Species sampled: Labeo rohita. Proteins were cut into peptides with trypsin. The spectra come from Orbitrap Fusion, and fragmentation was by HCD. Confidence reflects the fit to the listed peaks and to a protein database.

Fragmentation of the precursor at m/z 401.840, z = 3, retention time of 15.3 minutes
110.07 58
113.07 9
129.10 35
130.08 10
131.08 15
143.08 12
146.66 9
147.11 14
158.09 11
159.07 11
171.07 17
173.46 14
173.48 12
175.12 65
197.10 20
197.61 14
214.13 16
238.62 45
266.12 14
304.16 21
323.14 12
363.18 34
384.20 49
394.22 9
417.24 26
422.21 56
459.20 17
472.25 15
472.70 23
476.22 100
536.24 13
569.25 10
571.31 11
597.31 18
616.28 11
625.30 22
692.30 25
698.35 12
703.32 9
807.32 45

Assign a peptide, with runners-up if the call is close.
TGTHDC(+57.02)DIER
Conf.: secure
Also possible: -

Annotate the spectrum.
175.12	y1 +R
304.16	y2 +E
417.24	y3 +I
692.30	y5 +C(+57.02)D
807.32	y6 +D
472.70	y7^2+ +H
159.07	b2 +TG
158.09	y1-17
131.08	a2
110.07	imm H

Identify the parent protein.
Nidogen-1 (ROHU_031438, A0A498LVN4), residues 717 to 726 (other genes whose proteins hold it: 1).

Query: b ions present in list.
b2.

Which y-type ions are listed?
y1, y2, y3, y5, y6 and y7.